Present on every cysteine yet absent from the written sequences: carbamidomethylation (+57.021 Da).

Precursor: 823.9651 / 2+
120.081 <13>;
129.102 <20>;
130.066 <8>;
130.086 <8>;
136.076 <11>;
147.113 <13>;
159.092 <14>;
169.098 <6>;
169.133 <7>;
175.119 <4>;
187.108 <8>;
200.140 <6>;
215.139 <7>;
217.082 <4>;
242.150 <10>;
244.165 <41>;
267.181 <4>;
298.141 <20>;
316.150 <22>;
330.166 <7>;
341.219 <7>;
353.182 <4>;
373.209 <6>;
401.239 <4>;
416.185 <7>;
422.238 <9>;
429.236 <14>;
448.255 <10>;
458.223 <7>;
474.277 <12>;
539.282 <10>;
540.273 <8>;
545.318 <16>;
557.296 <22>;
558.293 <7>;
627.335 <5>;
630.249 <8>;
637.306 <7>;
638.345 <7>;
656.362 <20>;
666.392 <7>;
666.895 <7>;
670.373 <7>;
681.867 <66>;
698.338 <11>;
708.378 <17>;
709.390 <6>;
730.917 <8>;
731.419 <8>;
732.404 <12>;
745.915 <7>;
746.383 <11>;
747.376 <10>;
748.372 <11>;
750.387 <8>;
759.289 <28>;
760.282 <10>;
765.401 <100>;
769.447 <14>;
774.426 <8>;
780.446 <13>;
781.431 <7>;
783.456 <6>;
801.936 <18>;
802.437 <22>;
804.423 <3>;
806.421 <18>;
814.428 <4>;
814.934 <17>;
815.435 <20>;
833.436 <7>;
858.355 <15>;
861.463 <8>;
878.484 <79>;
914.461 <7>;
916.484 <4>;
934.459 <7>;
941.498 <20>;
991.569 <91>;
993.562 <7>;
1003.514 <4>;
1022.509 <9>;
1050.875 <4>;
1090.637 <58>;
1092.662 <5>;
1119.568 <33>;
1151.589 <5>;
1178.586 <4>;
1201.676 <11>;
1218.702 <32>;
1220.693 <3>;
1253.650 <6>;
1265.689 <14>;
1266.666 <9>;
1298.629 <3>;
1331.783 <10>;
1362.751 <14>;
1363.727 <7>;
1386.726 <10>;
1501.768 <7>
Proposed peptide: VSELQVLLGYAGRNK (almost certain)
Molecular formula: C73H123N21O22 | Mass error: +0.3 ppm | Bond coverage: 12 of 14 | Source protein: E3 SUMO-protein ligase PIAS1 (PIAS1, O75925) | Protein positions: 16-30 | Species: Homo sapiens | Precursor neutral mass: 1645.916 Da | Order not shown by the fragments: G12-N14
Interpreted peaks:
- y1-H2O, 129.102
- y1-NH3, 130.086
- immonium Y, 136.076
- y1, 147.113
- b2-H2O, 169.098
- b2, 187.108
- internal-SE, 217.082
- internal-LQ, 242.150
- b3-H2O, 298.141
- b3, 316.150
- internal-SEL, 330.166
- internal-LQV, 341.219
- a4, 401.239
- b4, 429.236
- internal-SELQ, 458.223
- y4, 474.277
- b5-H2O, 539.282
- b5-NH3, 540.273
- y5, 545.318
- b5, 557.296
- b6-H2O, 638.345
- b6, 656.362
- y12 2+, 666.392
- y12 2+ M+1, 666.895
- y6, 708.378
- y13 2+, 730.917
- y13 2+ M+1, 731.419
- y7-NH3, 748.372
- y7, 765.401
- b7, 769.447
- y14 2+, 774.426
- y8-NH3, 861.463
- y8, 878.484
- y9, 991.569
- y10, 1090.637
- y11-NH3, 1201.676
- y11, 1218.702
- y12, 1331.783

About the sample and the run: organism=Homo sapiens. Sample details: strain: U2OS; treatment: hydroxyurea; time: 24 h; extract: His10-SUMO-2 conjugate purification (denaturing). Cleavage enzyme: trypsin. Peptides were fragmented with HCD.